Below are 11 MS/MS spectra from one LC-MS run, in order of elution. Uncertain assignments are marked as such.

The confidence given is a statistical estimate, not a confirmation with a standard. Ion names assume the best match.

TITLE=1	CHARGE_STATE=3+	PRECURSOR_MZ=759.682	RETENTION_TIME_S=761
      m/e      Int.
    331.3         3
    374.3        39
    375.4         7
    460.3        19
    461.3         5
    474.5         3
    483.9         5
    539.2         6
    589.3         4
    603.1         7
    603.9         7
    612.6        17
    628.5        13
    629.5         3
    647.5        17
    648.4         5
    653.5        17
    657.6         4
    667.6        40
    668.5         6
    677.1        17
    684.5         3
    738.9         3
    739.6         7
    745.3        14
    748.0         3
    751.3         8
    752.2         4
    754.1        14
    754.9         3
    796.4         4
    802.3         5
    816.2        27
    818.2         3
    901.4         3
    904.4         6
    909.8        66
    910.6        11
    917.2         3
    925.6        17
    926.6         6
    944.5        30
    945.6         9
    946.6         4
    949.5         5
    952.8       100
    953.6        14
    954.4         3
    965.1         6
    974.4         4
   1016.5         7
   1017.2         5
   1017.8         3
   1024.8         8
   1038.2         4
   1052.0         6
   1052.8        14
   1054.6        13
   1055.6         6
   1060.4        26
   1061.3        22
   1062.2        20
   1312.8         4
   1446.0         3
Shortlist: not identified

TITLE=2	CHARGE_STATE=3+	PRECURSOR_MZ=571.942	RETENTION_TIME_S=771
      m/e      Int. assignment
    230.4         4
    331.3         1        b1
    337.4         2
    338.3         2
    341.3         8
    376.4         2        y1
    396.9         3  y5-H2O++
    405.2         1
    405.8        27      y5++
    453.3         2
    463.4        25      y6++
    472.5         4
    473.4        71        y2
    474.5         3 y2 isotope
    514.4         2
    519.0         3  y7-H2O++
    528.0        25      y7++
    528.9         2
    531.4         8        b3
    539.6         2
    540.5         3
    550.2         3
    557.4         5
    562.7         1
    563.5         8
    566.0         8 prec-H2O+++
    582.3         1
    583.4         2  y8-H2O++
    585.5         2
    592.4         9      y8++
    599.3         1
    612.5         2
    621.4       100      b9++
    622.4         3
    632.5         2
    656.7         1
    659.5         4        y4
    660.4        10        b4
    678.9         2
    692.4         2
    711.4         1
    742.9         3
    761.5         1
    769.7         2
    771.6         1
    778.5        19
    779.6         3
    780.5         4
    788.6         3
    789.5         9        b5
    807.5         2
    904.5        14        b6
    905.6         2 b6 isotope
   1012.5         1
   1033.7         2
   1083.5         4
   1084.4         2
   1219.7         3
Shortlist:
1. [TMT6plex]-TAEEEDEADPK[TMT6plex] plus a sodium ion in place of a proton (+21.982 Da), site not determined, 0.90

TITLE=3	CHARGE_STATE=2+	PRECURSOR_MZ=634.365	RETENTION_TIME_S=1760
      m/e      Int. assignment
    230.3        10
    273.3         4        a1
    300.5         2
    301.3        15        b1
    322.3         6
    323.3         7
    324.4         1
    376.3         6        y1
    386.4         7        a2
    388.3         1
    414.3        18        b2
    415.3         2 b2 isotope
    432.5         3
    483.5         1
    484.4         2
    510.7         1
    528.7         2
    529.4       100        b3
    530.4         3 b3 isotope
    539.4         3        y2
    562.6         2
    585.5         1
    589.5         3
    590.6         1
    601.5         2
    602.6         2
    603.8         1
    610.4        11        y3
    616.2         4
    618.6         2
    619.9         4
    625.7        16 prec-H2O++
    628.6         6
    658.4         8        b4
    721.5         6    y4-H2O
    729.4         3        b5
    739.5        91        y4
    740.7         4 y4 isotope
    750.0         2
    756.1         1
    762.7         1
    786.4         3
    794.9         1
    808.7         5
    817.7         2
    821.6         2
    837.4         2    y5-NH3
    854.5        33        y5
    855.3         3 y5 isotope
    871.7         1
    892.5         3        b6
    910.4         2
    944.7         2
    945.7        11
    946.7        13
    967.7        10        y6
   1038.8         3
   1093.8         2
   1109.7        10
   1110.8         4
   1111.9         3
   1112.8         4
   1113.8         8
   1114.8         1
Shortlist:
1. [TMT6plex]-AIN[Deamidated]EAYK[TMT6plex], 0.99
Matched intensity: 70%

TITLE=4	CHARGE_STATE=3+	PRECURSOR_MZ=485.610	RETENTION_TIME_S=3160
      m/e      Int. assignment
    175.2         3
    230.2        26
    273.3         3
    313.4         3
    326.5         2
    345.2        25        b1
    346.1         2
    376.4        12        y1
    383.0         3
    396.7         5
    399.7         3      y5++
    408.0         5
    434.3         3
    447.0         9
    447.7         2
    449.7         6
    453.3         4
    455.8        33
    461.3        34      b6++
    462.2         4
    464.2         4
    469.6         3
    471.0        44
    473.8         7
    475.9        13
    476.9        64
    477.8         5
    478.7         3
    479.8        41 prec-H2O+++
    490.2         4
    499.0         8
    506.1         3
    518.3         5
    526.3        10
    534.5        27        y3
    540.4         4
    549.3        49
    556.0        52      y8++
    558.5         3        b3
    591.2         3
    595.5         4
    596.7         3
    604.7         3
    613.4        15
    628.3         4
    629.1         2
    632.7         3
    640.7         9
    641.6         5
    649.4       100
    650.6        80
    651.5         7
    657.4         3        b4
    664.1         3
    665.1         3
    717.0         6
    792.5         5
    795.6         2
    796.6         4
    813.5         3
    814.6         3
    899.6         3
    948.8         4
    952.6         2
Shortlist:
1. [TMT6plex]-DVNVIEGTK[TMT6plex] plus a sodium ion in place of a proton (+21.982 Da), site not determined, 0.90

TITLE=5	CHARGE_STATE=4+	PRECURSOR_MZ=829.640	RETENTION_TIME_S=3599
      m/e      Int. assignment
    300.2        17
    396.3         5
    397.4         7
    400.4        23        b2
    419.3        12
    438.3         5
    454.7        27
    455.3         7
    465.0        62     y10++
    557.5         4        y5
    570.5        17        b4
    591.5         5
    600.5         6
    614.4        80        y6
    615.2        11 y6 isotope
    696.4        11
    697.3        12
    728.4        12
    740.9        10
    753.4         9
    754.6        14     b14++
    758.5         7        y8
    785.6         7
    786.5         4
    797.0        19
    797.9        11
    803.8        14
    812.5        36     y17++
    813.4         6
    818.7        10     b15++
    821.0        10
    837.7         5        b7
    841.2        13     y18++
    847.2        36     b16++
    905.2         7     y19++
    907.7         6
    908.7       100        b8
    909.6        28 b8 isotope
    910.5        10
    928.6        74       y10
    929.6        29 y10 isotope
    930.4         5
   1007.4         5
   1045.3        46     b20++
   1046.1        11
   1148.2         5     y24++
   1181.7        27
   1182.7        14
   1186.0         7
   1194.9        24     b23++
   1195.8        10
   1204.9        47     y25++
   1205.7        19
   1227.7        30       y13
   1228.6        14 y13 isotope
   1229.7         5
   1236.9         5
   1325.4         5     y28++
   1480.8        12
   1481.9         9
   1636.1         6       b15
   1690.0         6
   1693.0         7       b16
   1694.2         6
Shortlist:
1. [TMT6plex]-GLP[Oxidation]GPP[Oxidation]GAP[Oxidation]GPQGFQGPP[Oxidation]GEP[Oxidation]GEP[Oxidation]GGSGPMGPR, 0.30

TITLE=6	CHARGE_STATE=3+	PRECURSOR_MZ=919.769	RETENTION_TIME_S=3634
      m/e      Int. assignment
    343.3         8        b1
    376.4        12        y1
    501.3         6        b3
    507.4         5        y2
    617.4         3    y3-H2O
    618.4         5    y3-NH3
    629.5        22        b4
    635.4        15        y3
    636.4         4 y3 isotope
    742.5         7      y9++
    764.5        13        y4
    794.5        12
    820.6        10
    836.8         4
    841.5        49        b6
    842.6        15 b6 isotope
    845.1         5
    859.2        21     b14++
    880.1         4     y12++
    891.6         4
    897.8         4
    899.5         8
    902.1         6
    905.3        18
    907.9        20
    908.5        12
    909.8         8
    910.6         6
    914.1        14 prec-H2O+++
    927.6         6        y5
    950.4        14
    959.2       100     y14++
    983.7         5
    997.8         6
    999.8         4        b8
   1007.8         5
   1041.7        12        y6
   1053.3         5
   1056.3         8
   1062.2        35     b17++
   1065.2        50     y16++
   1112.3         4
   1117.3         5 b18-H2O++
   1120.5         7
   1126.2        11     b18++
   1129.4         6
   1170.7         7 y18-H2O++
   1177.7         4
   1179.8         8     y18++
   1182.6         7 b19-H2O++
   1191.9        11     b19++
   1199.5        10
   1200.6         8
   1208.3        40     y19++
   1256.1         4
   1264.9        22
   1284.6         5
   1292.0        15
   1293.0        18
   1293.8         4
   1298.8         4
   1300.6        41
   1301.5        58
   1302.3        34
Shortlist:
1. [TMT6plex]-LGTQPDSASSTYQENYEQMK[TMT6plex] with a sodium ion in place of a proton (+21.982 Da); the site is not settled, 0.90

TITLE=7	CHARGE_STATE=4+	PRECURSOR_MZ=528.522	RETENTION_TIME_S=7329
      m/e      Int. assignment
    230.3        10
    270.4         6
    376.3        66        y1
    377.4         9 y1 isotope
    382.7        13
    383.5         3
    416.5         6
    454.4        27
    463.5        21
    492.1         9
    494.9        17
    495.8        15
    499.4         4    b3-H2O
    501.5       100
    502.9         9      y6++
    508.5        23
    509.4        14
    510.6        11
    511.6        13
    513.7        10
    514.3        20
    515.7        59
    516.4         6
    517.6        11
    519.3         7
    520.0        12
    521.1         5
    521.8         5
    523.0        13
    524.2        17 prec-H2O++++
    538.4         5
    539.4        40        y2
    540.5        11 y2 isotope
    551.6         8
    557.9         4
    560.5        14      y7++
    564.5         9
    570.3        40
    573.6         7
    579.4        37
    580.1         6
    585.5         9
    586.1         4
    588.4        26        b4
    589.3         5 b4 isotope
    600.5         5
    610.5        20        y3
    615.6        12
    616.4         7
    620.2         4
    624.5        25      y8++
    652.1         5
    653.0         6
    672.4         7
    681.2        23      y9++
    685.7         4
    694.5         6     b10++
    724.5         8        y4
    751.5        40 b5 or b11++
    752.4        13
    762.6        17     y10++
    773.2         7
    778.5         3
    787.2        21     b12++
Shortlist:
1. [TMT6plex]-VTSAYLQDIENAYK[TMT6plex] plus a calcium ion in place of two protons (+37.947 Da), site not determined, 0.90

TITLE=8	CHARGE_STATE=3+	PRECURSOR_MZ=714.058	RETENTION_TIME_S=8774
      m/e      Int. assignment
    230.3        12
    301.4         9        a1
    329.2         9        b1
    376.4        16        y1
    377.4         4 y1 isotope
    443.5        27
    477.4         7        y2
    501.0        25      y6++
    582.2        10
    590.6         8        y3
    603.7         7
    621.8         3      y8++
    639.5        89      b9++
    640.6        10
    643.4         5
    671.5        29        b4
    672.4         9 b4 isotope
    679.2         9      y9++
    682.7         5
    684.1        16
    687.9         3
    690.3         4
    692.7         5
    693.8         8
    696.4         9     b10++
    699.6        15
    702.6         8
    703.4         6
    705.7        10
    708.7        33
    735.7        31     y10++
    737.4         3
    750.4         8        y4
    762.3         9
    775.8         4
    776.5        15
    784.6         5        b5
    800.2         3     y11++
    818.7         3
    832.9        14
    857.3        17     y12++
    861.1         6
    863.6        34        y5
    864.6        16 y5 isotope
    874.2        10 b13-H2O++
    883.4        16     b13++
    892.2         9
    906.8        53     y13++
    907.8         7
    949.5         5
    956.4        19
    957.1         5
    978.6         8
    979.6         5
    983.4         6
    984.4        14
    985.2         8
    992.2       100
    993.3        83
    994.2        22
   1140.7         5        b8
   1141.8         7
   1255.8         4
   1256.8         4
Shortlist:
1. [TMT6plex]-VVNEINIEDLC[Carbamidomethyl]LTK[TMT6plex] + a sodium ion in place of a proton (+21.982 Da) (site open), 0.90

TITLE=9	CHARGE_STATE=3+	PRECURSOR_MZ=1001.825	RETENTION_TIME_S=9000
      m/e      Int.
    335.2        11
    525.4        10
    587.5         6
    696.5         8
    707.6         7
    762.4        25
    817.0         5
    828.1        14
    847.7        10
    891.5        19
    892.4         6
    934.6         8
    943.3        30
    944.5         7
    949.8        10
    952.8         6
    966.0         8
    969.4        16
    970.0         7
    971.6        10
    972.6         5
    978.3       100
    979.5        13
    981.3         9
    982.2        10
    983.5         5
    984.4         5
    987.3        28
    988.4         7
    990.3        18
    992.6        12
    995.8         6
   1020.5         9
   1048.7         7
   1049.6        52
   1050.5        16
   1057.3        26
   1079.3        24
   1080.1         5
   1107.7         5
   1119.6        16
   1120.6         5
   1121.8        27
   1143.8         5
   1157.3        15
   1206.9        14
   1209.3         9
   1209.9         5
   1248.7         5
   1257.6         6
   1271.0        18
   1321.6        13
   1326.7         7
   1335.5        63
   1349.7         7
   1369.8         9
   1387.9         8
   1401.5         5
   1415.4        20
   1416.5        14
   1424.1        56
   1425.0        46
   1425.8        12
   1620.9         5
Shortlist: not identified

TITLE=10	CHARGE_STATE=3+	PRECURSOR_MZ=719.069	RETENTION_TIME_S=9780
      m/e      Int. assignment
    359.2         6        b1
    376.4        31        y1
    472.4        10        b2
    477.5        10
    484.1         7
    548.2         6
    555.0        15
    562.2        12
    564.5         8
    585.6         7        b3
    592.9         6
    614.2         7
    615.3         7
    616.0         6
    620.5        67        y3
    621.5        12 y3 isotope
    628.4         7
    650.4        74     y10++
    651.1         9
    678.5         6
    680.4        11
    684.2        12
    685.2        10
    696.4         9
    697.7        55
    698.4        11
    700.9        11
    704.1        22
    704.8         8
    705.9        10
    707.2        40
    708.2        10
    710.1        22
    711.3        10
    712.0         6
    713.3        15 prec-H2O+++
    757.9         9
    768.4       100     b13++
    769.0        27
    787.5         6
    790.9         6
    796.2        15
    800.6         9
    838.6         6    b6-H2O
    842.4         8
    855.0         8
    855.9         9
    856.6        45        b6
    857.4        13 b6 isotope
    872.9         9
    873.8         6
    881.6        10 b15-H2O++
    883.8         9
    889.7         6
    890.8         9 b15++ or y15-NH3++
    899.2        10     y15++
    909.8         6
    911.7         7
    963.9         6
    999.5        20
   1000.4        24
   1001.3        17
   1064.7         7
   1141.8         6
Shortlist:
1. [TMT6plex]-EILVGDVGATITDPFK[TMT6plex], carrying a sodium ion in place of a proton (+21.982 Da) at an undetermined site, 0.90

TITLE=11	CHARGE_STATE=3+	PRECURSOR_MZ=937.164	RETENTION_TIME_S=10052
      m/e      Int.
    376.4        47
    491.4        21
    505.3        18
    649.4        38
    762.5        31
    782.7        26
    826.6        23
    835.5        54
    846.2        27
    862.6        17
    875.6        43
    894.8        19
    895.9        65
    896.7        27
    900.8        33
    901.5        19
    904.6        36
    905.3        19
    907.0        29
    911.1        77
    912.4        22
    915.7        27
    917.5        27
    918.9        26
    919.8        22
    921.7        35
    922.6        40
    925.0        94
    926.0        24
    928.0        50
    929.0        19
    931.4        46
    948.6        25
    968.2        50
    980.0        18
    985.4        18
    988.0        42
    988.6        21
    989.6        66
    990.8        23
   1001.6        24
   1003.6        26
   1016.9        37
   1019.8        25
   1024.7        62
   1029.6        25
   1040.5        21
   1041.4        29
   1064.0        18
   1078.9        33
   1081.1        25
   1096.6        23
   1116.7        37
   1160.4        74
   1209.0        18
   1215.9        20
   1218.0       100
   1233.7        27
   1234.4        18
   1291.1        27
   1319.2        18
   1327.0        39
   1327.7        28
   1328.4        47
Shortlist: unidentified

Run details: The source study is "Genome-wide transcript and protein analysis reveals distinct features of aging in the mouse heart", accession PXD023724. Organism: Mus musculus. Cross-sectional aging study of hearts from genetically diverse Diversity Outbred mice at 6, 12 and 18 months of age, combining transcriptome and TMT proteome data to find age-related changes and genetic loci modulating them. Ten mice of mixed age and sex were labelled per TMT 10-plex batch, and each batch was fractionated. Recorded for this sample: strain: Diversity Outbred; material: heart; mixed in run: 10 mice of ages 6, 12 and 18 months, both sexes. Enzyme used for proteolysis: trypsin. Spectra were acquired by CID fragmentation; the instrument was Orbitrap Fusion. Expect fragment mass errors of up to 0.5 m/z.